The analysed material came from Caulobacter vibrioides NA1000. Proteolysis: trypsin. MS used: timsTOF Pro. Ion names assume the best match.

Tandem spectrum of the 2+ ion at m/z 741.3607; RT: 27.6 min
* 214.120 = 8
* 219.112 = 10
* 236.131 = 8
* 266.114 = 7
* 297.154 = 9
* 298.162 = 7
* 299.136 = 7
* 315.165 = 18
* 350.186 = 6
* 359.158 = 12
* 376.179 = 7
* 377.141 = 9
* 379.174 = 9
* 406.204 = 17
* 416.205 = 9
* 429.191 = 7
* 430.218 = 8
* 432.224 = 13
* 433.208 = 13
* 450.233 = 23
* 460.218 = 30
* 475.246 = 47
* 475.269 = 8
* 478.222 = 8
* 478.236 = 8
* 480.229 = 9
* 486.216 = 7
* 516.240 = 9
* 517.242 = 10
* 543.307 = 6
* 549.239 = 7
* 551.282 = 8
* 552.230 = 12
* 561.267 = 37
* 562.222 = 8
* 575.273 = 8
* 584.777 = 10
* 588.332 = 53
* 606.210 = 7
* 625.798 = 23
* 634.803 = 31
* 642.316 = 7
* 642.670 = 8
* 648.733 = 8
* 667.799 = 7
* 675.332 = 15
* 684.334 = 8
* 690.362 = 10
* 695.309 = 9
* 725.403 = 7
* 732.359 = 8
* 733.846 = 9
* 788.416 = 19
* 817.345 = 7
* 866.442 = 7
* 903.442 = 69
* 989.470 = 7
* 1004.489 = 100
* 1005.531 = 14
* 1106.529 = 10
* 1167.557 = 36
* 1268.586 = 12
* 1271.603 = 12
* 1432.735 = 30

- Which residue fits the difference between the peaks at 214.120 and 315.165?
  The distance between the peaks is 101.045, which fits the residue mass of threonine (T), 101.048.

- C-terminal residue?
  Lysine (K)

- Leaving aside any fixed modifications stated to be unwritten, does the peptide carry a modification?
  No modifications to list.

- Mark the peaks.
  1004.489 -> y9, 903.442 -> y8, 588.332 -> y5, 475.246 -> y4, 561.267 -> b6-H2O, 1167.557 -> y10, 634.803 -> y11²⁺, 460.218 -> b5-H2O, 450.233 -> a5, 625.798 -> y11-H2O²⁺, 788.416 -> y7, 315.165 -> b4, 675.332 -> y12-H2O²⁺, 1268.586 -> y11, 359.158 -> y3-NH3, 1106.529 -> b11, 297.154 -> b4-H2O, 478.236 -> b5, 214.120 -> b3, 575.273 -> y10-H2O²⁺, 732.359 -> p-H2O²⁺, 684.334 -> y12²⁺, 376.179 -> y3, 989.470 -> b10-H2O

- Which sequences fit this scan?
  - GGVTYTDAELVNDK | 0.99